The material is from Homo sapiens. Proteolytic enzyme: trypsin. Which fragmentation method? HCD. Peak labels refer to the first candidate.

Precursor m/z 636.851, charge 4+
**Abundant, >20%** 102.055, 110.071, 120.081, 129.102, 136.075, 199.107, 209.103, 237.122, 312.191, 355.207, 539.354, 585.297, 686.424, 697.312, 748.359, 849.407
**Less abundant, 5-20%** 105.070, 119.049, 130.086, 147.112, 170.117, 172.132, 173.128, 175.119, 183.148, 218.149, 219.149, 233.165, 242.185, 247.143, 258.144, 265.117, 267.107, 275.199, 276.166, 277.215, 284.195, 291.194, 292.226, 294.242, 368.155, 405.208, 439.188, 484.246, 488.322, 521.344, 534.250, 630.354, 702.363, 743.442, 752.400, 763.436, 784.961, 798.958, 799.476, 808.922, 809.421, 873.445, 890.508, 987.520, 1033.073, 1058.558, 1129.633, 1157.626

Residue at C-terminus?
Lysine [K].

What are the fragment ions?
147.112 y1, 218.149 y2, 355.207 y3, 484.246 y4, 585.297 y5, 748.359 y6, 849.407 y7, 702.363 y12++, 808.922 y14++, 873.445 y15++, 199.107 b2, 312.191 b3, 539.354 b5, 686.424 b6, 763.436 b13++, 798.958 b14++, 129.102 y1-H2O, 130.086 y1-NH3, 521.344 b5-H2O, 890.508 b16-NH3++, 284.195 a3, 209.103 int HA, 219.149 int VF-CO, 237.122 int TY-CO, 242.185 int LK, 247.143 int VF, 265.117 int TY, 267.107 int EH, 368.155 int TEH, 488.322 int LKVF, 102.055 Imm-E, 110.071 Imm-H, 120.081 Imm-F, 136.075 Imm-Y, 809.421 y14++ iso1

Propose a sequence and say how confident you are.
1) [Acetyl]-GVLKVFLENVIRDAVTYTEHAK: 99%

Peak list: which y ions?
y1, y2, y3, y4, y5, y6, y7, y12, y14 and y15.